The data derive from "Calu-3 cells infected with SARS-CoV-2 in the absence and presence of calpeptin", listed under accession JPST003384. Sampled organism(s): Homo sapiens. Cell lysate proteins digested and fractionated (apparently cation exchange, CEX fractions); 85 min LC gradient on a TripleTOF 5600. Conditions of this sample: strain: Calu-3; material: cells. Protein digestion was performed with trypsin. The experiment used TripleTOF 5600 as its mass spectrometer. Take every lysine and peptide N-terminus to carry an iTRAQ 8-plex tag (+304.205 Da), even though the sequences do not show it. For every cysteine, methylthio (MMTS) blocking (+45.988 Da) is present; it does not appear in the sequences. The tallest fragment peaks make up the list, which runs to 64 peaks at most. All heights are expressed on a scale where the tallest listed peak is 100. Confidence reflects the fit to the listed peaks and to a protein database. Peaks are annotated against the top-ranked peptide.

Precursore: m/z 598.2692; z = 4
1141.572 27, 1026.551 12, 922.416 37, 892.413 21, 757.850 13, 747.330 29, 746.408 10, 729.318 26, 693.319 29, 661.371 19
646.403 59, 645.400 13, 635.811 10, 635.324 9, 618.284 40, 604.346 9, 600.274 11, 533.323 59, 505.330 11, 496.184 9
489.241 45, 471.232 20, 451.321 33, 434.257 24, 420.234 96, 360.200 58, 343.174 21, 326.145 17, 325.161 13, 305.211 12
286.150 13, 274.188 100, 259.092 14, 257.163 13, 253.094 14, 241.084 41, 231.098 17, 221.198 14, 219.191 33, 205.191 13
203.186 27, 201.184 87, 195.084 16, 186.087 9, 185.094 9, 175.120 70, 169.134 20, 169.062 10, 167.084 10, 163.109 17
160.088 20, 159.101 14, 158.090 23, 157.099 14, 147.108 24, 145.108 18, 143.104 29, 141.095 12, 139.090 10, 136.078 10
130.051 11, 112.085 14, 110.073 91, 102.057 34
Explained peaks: immonium H at 110.073, y1-NH3 at 158.090, y1 at 175.120, internal-GQ at 186.087, internal-EE-CO at 231.098, internal-EE-H2O at 241.084, internal-HD at 253.094, internal-EE at 259.092, y2-NH3 at 286.150, intact tag at 305.211, y3-NH3 at 343.174, y3 at 360.200, b1 at 420.234, y4-H2O at 471.232, y4 at 489.241, a2 at 505.330, b2 at 533.323, y5-H2O at 600.274, y5 at 618.284, b8^2 at 635.811, b3 at 646.403, b9^2 at 693.319, y6-H2O at 729.318, y6 at 747.330, b10^2 at 757.850, b6 at 1026.551, b7 at 1141.572
Rank 1: DLIHDQDEDEEEEEGQR, confident
Molecular formula: C89[13C]7H148N27[15N]O43
Mass error: +0.7 ppm
Bonds covered: 13 of 16
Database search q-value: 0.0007
Measured neutral mass: 2389.048 Da
Order not shown by the fragments: H4-Q6, G15-Q16